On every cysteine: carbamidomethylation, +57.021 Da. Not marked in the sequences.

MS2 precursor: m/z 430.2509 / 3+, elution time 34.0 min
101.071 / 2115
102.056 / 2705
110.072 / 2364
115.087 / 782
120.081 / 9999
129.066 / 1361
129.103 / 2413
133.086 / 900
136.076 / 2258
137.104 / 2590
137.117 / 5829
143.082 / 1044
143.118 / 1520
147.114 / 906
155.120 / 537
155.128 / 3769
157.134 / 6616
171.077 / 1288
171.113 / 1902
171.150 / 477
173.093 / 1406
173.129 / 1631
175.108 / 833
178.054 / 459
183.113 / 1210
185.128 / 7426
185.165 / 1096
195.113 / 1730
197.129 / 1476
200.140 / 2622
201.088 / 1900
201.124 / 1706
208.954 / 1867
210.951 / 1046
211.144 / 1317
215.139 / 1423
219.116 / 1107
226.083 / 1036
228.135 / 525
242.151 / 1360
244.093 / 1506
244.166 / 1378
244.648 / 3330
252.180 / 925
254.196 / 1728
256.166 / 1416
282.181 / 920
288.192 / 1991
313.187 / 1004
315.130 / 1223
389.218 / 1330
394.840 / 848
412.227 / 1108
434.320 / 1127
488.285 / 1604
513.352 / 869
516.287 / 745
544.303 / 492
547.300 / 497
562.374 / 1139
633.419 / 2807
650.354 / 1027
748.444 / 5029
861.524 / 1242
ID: LAENIDAQLK(+8)R(+10) - near certain
Mods: a heavy SILAC label on K10 and a heavy SILAC label on R11
Molecular formula: C42[13C]12H95N11[15N]6O18
Share of listed intensity explained: 29%
Bond coverage: 7 of 10
Observed mass: 1287.731 Da
Residues the ladder does not order: L1-A2, L9-R11
What each peak is:
434.320	y3
562.374	y4
633.419	y5
748.444	y6
861.524	y7
488.285	y8++
185.128	b2
544.303	b10-NH3++
157.134	a2
313.187	internal AQL
315.130	internal AEN
101.071	imm(Q)
102.056	imm(E)

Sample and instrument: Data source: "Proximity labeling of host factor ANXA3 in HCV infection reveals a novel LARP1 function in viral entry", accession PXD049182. The sample: organism: Homo sapiens; hepatitis C virus; strain: Huh7.5; material: cell lysate streptavidin pull-down; extract: biotinylated proteins, streptavidin enrichment, in-gel trypsin digest. Digestion: trypsin. Acquisition: HCD on Q Exactive.